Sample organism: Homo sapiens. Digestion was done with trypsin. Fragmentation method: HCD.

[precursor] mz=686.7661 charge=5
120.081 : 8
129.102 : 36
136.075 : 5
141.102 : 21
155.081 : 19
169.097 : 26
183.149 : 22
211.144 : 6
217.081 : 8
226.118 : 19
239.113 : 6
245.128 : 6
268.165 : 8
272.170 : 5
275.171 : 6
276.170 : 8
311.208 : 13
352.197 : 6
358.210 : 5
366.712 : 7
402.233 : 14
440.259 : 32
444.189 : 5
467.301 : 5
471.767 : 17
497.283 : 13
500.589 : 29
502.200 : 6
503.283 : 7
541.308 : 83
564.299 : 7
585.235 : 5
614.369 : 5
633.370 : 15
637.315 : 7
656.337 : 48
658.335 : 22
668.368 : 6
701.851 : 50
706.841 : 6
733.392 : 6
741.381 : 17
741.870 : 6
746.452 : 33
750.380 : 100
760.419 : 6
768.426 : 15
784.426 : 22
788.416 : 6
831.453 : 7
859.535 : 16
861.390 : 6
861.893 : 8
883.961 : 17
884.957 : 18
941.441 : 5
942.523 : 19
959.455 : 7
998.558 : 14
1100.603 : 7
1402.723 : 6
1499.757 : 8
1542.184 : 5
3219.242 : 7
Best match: APIFM(ox)RVPFLEFKAPGIPSGMETLKDTPAPR
Estimated confidence: 90%
Chemical formula: C158H249N39O42S2; Share of listed intensity explained: 65%; Bonds covered: 13 of 30; Protein match: Sulfotransferase 1A1 (SULT1A1, P50225); Protein positions: 73-103; Protein's organism: Homo sapiens; Order taken from the database: A1-P2, I3-V7, P8-A14, P15-I17, G20-M21, T23-L24, P28-A29, P30-R31
Ion assignments:
272.170,y2 +PR
440.259,y4 +PA
541.308,y5 +T
656.337,y6 +D
784.426,y7 +K
998.558,y9 +TL
564.299,y10^2 +E
658.335,y12^2 +GM
701.851,y13^2 +S
1499.757,y14 +P
750.380,y14^2
500.589,y14^3
883.961,y17^2 +PGI
169.097,b2 +AP
831.453,b7
741.381,y14-H2O^2
741.870,y14-NH3^2
788.416,b13-NH3^2
141.102,a2
155.081,internal-PG
183.149,internal-PI-CO
211.144,internal-PI
217.081,internal-DT
226.118,internal-APG
245.128,internal-PF
268.165,internal-PGI
276.170,internal-FK
358.210,internal-PIF
760.419,internal-PIFM(ox)RV
120.081,Imm-F